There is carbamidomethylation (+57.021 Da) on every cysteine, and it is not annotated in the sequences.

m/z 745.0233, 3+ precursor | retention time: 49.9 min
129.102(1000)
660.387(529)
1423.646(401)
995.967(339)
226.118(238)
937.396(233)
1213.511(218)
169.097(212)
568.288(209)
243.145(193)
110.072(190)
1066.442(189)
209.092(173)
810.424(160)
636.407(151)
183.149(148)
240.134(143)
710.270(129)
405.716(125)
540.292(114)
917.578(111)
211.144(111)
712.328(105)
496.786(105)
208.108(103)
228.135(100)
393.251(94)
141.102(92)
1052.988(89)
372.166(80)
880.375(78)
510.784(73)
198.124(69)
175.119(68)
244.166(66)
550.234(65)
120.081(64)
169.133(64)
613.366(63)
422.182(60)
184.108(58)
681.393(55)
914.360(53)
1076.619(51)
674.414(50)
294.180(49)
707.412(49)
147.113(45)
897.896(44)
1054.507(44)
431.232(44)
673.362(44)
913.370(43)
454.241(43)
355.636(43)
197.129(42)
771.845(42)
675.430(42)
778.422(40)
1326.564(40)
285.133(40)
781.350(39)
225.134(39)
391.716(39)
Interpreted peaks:
110.072 → H immonium
120.081 → F immonium
169.133 → internal-PV-CO
175.119 → y1
183.149 → internal-PL-CO
197.129 → internal-PV
211.144 → internal-PL
225.134 → b2-H2O
226.118 → b2-NH3
228.135 → internal-GGL
243.145 → b2
285.133 → internal-FH
355.636 → y5++
372.166 → internal-SFH
405.716 → b7++
422.182 → y3
431.232 → internal-PVSF
454.241 → b8++
510.784 → b9++
550.234 → y4
568.288 → internal-PVSFH
673.362 → b6
710.270 → y5
712.328 → y12++
771.845 → y13-H2O++
810.424 → b7
880.375 → y7
897.896 → y15++
937.396 → y8
995.967 → y17++
1052.988 → y18++
1066.442 → y9
1213.511 → y10
1423.646 → y12
Best hit: KNPVSFHPLFEGGLCQSCR, high, 99%
Calculated mass: 2232.0568 Da | Precursor mass error: -3.9 ppm | Share of listed intensity explained: 52% | Bonds covered: 14 of 18 | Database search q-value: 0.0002 | From protein: DNA (cytosine-5)-methyltransferase 3B (Dnmt3b, O88509) | Protein positions: 446-464 | Taxon: Mus musculus | Neutral mass: 2232.048 Da | Residues whose order the peaks leave open: P3-V4, S5-F6, G13-L14, S17-C18

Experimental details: Sample origin: Mus musculus. The sample: strain: E14 mouse embryonic stem cells; material: cell lysate; genotype: stable expression of human PADI4; extract: cyclic peptide pull-down. enzyme=trypsin. Note that the data were acquired on Q Exactive with HCD fragmentation.